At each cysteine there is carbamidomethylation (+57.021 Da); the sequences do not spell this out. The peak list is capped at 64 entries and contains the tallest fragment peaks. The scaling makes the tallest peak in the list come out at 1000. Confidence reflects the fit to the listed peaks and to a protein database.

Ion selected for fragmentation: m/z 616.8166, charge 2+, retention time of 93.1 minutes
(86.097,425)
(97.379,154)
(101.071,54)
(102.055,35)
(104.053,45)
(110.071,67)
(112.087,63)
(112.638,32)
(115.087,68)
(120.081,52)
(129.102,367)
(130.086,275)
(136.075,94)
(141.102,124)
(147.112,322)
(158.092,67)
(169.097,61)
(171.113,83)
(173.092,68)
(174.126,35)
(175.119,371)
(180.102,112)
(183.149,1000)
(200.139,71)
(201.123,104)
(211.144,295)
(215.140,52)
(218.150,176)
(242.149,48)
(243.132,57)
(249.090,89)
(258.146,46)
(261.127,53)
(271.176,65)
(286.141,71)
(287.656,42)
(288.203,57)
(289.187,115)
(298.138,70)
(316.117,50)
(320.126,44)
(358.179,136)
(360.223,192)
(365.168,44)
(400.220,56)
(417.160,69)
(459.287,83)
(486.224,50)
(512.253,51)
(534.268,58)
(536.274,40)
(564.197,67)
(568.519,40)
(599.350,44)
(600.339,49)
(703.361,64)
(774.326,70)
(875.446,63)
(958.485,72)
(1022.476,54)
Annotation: y1 147.112; y2 218.150; y3 289.187; y4 360.223; y7 703.361; y9 875.446; y10 1022.476; b2 211.144; b3 358.179; b7 774.326; y1-H2O 129.102; y1-NH3 130.086; y2-H2O 200.139; y2-NH3 201.123; y3-H2O 271.176; y10-CH4SO 958.485; b5-H2O 512.253; a2 183.149; internal-VA 171.113; internal-TA 173.092; internal-VAA 242.149; internal-M[+15.9949]T 249.090; internal-IM[+15.9949] 261.127; internal-DVA 286.141; internal-M[+15.9949]TA 320.126; internal-TAED 417.160; immonium L/I 86.097; immonium E 102.055; immonium M 104.053
Peptide candidates:
1. PIM[+15.9949]TAEDVAAAK: firm
Elemental formula: C52H89N13O19S
Protein's organism: Chlamydomonas reinhardtii
Peptide ends: one end was not made by the enzyme
Residues whose order the peaks leave open: P1-I2, T4-A5, E6-D7

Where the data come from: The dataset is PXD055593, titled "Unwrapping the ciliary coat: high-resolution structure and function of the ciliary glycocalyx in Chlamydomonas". Sample organism: Chlamydomonas reinhardtii. The sample: strain: M32; genotype: wild type; material: isolated cilia. The proteins underwent trypsin digestion. Note that the data were acquired on Q Exactive HF with HCD fragmentation.